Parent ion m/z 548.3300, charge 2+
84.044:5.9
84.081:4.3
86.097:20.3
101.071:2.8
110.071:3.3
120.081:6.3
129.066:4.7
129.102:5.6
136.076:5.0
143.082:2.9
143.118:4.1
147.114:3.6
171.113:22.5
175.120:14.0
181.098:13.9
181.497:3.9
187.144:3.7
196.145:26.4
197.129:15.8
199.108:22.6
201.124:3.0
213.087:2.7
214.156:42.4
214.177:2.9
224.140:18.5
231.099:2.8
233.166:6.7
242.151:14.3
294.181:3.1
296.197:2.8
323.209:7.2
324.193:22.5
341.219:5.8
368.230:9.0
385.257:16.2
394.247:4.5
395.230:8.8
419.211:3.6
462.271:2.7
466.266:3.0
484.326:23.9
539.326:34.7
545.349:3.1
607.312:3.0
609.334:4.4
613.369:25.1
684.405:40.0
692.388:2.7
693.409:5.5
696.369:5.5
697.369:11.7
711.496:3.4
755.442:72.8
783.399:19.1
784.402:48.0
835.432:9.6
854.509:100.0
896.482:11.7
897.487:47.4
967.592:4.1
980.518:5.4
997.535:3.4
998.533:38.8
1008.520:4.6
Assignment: QIVAAEVPLR
Confidence: 0.99
Other possibilities: none found
Theoretical neutral mass: 1094.6448 Da
Precursor error: +0.6 ppm
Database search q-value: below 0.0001
Species: Toxoplasma gondii
Precursor neutral mass: 1094.645 Da
Order not fixed by the main ion series: P8-L9
Annotated peaks:
175.120: y1+ +R
385.257: y3+ +PL
484.326: y4+ +V
613.369: y5+ +E
684.405: y6+ +A
755.442: y7+ +A
854.509: y8+ +V
967.592: y9+ +I
242.151: b2+ +QI
341.219: b3+ +V
368.230: y3-NH3+
224.140: b2-H2O+
323.209: b3-H2O+
324.193: b3-NH3+
394.247: b4-H2O+
395.230: b4-NH3+
466.266: b5-NH3+
101.071: a1+
214.156: a2+
539.326: parent-H2O++
143.082: internal AA
143.118: internal VA-CO
171.113: internal VA
197.129: internal VP
84.044: imm E-H2O
86.097: imm L/I

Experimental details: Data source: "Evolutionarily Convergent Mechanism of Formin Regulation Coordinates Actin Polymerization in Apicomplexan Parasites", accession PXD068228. The material is from Toxoplasma gondii ME49. The sample: strain: ME49; extract: in-gel tryptic digest. Proteins were subjected to digestion with trypsin. Mass spectrometer: Orbitrap Eclipse.